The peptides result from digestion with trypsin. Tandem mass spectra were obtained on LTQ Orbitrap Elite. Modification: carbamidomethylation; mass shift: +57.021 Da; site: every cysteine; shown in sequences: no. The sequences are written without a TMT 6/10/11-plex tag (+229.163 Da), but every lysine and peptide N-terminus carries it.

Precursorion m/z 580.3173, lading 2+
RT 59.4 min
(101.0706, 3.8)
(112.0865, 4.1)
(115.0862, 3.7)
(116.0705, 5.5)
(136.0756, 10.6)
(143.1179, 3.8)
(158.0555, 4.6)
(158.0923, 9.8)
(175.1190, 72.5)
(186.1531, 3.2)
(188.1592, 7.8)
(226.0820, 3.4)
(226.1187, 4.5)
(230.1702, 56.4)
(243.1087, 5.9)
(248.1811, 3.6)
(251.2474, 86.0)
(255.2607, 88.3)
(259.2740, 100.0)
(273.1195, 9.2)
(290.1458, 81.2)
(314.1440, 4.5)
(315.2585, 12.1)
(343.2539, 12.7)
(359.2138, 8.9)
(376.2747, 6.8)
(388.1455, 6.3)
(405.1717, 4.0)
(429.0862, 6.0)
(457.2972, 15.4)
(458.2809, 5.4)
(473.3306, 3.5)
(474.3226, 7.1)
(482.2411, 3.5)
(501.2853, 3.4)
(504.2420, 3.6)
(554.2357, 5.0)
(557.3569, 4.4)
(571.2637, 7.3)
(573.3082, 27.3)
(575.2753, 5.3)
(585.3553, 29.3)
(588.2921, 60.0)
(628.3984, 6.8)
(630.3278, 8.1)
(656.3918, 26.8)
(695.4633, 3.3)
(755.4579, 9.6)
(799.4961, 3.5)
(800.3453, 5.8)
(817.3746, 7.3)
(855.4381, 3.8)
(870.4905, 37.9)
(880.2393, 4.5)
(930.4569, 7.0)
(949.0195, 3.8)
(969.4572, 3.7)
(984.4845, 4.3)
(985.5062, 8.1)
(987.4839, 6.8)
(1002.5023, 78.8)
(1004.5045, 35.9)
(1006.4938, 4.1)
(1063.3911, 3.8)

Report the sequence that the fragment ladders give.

Precursor neutral mass is 1158.620 Da (m/z 580.3173, charge state 2+).

Reading the y ions from the C-terminus, with water plus a proton (19.018) as the start:
y1 175.1190: +156.1012 = R
y2 290.1458: +115.0268 = D
y3 405.1717: +115.0259 = D
y4 504.2420: +99.0703 = V
y5 575.2753: +71.0333 = A
y7 817.3746: +242.0993 = a gap, perhaps N + Q
Mass difference, last y ion to MH+: 342.25 = L/I with the terminal +229.16

b series read N-terminus first; origin at a proton (1.007):
b1 343.2539: +342.2466 = L/I with the terminal +229.16
b2 457.2972: +114.0433 = N
b3 585.3553: +128.0581 = Q
b4 656.3918: +71.0365 = A
b5 755.4579: +99.0661 = V
b6 870.4905: +115.0326 = D
b7 985.5062: +115.0157 = D
From the last b ion to the whole peptide (MH+, less water): 156.11 = R

Spectrum assigned to LNQAVDDR (calc. 1158.620 Da). The masses do not tell L from I, so that choice is not read from the ladders.

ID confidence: very high
Assigned peaks:
101.0706 → Imm-Q
112.0865 → Imm-R-NH3
158.0923 → y1-NH3
175.1190 → y1
230.1702 → whole tag
273.1195 → y2-NH3
290.1458 → y2
314.1440 → internal NQA
315.2585 → a1
343.2539 → b1
388.1455 → y3-NH3
405.1717 → y3
457.2972 → b2
504.2420 → y4
557.3569 → a3
575.2753 → y5
585.3553 → b3
628.3984 → a4
656.3918 → b4
755.4579 → b5
800.3453 → y7-NH3
817.3746 → y7
870.4905 → b6
985.5062 → b7